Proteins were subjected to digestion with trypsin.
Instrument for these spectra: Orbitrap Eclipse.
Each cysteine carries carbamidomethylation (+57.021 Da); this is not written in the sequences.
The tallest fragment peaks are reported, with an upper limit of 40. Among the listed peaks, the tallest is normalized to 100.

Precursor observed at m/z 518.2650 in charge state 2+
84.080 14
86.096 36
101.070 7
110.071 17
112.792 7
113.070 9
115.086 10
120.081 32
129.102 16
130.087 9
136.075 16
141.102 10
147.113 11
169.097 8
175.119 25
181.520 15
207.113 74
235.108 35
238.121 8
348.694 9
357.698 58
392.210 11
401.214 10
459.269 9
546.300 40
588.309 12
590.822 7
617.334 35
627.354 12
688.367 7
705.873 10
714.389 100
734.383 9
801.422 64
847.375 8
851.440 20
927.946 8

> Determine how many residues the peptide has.
It contains 10 residues.

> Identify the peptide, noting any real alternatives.
1) SFSPASNIGR, high, 99%

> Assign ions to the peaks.
175.119 [y1], 459.269 [y4], 546.300 [y5], 617.334 [y6], 714.389 [y7], 357.698 [y7²⁺], 801.422 [y8], 401.214 [y8²⁺], 235.108 [b2], 348.694 [y7-H2O²⁺], 392.210 [y8-H2O²⁺], 207.113 [a2], 141.102 [int. PA-CO], 169.097 [int. PA], 86.096 [imm L/I], 120.081 [imm F]

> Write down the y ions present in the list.
y1, y4, y5, y6, y7 and y8.

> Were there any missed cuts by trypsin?
No missed sites.